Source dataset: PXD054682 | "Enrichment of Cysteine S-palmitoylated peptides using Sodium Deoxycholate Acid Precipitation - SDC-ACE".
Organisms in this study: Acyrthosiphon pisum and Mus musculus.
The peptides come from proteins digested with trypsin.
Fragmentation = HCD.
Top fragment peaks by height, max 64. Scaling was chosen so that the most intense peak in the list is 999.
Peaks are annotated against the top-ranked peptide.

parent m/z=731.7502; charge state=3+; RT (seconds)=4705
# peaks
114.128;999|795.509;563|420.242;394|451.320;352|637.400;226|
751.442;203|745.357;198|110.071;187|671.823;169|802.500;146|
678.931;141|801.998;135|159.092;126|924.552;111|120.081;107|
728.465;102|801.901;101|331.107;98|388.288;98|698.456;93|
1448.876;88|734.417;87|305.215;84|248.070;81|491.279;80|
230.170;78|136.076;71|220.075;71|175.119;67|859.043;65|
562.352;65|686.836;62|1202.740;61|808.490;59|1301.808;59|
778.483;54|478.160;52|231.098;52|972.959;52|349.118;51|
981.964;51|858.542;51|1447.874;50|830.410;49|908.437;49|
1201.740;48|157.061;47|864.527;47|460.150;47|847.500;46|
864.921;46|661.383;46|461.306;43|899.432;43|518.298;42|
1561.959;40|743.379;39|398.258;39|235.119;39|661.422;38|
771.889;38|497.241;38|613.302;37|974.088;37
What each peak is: 175.119 y1 +R; 698.456 y6; 795.509 y7 +P; 398.258 y7^2; 924.552 y8 +E; 678.931 y9^2 +K(tmtpro); 728.465 y10^2 +V; 801.998 y11^2 +F; 858.542 y12^2 +L; 248.070 b2 +C(cam)S; 349.118 b3 +T; 478.160 b4 +E; 778.483 y7-NH3; 331.107 b3-H2O; 460.150 b4-H2O; 220.075 a2; 661.422 VK(tmtpro)E internal; 808.490 FVK(tmtpro)E internal; 120.081 imm(F); 305.215 whole tag; 802.500 y11^2 isotope; 859.043 y12^2 isotope
Shortlist:
1. C(cam)STELFVK(tmtpro)EPPVLITR - very strong
Elemental formula: C93[13C]7H166N22[15N]2O28S; Intensity explained: 33%; Bonds covered: 10 of 15; Source protein: Myosin-binding protein C, cardiac-type (Mybpc3, O70468); Taxon: Mus musculus; Precursor neutral mass: 2192.229 Da; Stretches of unproven order: C1-S2, P11-T15